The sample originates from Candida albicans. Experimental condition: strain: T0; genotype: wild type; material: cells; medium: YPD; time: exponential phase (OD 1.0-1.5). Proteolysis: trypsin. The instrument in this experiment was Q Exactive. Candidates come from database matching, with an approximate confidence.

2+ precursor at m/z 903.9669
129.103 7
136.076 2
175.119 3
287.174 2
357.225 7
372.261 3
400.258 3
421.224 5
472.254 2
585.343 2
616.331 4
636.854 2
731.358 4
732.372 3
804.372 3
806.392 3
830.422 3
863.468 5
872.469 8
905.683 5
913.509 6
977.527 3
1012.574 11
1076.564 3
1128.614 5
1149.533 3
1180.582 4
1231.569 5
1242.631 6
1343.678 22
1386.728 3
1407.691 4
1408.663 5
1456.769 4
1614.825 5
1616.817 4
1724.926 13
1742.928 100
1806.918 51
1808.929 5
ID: KGTITDDVNTILDVM[+15.9949]R
Assignment confidence: 0.90
Close rivals: none
PTMs: oxidation on M15; Formula: C75H131N21O28S; Explained intensity: 29%; Bond coverage: 8 of 15; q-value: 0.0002; Protein match: Mitochondrial 54S ribosomal protein MRPL1 (CAALFM_C500030WA, A0A1D8PMT8); Precursor neutral mass: 1805.919 Da; Residues whose order the peaks leave open: K1-T3, T5-D6, T10-D13, V14-M15
Annotation: 175.119: y(1), 287.174: b(3), 357.225: y(3)-CH4SO, 372.261: a(4), 400.258: b(4), 421.224: y(3), 472.254: y(4)-CH4SO, 616.331: b(6), 731.358: b(7), 830.422: b(8), 863.468: y(7), 913.509: y(8)-CH4SO, 977.527: y(8), 1076.564: y(9), 1242.631: y(11)-CH4SO, 1343.678: y(12)-CH4SO, 1386.728: b(13), 1407.691: y(12), 1456.769: y(13)-CH4SO, 1614.825: b(15)-H2O